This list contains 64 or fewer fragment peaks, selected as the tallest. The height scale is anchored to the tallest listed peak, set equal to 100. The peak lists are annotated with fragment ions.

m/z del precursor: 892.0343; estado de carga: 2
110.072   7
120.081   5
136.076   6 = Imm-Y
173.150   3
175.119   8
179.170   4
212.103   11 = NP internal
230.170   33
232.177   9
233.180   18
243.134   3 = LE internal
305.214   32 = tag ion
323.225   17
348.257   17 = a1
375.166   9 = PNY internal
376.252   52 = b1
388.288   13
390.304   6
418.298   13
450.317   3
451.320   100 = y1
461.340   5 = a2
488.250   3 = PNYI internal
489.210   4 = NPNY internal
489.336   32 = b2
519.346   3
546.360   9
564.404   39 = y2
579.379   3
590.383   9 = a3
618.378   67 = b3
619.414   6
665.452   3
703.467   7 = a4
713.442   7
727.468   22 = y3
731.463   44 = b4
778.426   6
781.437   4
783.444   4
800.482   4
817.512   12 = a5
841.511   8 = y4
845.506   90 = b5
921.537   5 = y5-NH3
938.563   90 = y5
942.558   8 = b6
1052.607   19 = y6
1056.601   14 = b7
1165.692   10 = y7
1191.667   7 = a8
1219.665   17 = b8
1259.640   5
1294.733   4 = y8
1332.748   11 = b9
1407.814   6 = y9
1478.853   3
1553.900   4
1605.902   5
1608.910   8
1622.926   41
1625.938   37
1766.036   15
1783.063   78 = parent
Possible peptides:
- (tmtpro)-ALELNPNYIK(tmtpro) (0.99)
Molecular formula: C70[13C]14H137N15[15N]4O22; Precursor error: +0.2 ppm; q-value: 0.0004; Protein match: Tetratricopeptide repeat protein 1 (TTC1, A0A9F5IVQ5); Position in protein: 167-176; Organism: Python bivittatus; Observed mass: 1782.054 Da; Order not fixed by the main ion series: none

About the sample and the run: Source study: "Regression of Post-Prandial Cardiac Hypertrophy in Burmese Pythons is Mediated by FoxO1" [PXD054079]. Sample from Python bivittatus. The sample: material: heart ventricle tissue; mixed: pooled feeding timepoints (TMT multiplex). The protease used was trypsin. The spectra were recorded on Q Exactive HF-X. Fragment peaks have been charge-reduced to 1+ wherever their charge could be determined.